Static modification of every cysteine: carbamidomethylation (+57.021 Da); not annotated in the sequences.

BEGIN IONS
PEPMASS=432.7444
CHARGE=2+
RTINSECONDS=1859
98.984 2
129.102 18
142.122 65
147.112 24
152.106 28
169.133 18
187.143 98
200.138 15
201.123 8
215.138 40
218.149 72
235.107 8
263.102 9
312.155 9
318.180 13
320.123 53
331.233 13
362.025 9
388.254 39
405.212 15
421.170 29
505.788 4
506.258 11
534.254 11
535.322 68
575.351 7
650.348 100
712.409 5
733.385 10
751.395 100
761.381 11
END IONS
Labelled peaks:
147.112	y(1) +K
218.149	y(2) +A
331.233	y(3) +I
388.254	y(4) +G
535.322	y(5) +F
650.348	y(6) +D
751.395	y(7) +T
215.138	b(2) +LT
534.254	b(5) +DFG
129.102	y(1)-H2O
200.138	y(2)-H2O
201.123	y(2)-NH3
733.385	y(7)-H2O
312.155	b(3)-H2O
187.143	a(2)
506.258	a(5)
235.107	internal DF-CO
263.102	internal DF
318.180	internal FGI
320.123	internal DFG
421.170	internal TDFG
Suggested sequence: LTDFGIAK, confident, 99%
PTMs: none | Elemental formula: C40H65N9O12 | Monoisotopic mass: 863.4753 Da | Mass error: -1.2 ppm | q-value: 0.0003 | Protein's organism: Mycolicibacterium smegmatis | Measured neutral mass: 863.474 Da | Order taken from the database: none

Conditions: Material from Mycolicibacterium smegmatis was analysed. FLAG pull-downs were used to find interaction partners of the essential transcription factor CarD and of ApeB in Mycobacterium smegmatis. Eluates from CarD-FLAG, ApeB-FLAG and untagged wild-type strains were analysed at exponential and stationary growth phase, one run each. Sample details: material: cells; genotype: ApeB-FLAG; treatment: anhydrotetracycline induction; dose: 10 ng/mL anhydrotetracycline; time: stationary phase (24 h); medium: Middlebrook 7H9 with 0.2% glycerol and 0.05% Tween 80; extract: anti-FLAG immunoprecipitation eluate. The digesting enzyme was trypsin. Mass spectrometer: Orbitrap Fusion Lumos. Fragmentation method: HCD.